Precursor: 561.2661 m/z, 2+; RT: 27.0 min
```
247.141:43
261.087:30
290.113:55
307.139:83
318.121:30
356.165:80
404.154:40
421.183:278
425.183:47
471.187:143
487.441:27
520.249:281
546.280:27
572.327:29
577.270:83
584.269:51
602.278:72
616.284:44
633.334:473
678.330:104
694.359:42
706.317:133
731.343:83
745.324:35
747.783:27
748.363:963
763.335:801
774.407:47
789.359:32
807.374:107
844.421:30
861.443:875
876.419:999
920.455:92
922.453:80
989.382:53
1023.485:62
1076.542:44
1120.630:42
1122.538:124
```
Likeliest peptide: EMLDLVNC(+57.02)K
Reliability: 0.99
Mods: carbamidomethylation on C8
Bond coverage: 6 of 8
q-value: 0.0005
Source protein: adenosylmethionine decarboxylase (PDIGIT_LOCUS2643, A0A9W4XR31)
Species: Periconia digitata
Observed mass: 1120.518 Da
Peaks accounted for: b2 261.087, y2-NH3 290.113, y2 307.139, b3-H2O 356.165, y3-NH3 404.154, y3 421.183, b4-H2O 471.187, y4 520.249, b5-H2O 584.269, b5 602.278, y5 633.334, y6-NH3 731.343, y6 748.363, y7-NH3 844.421, y7 861.443
Likely also present: VFLGEELC(+57.02)R (2+), giving b2 247.141, y4 577.270, y5 706.317, y6 763.335, y7 876.419, y8 1023.485

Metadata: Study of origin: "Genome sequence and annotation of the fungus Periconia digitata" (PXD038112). The biological source of the sample is Periconia digitata. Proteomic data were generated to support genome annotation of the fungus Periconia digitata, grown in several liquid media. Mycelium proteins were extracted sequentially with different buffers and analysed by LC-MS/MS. The sample: strain: Y3 (CNCM I-4278); material: mycelium. Proteolysis: trypsin. MS used: timsTOF Pro.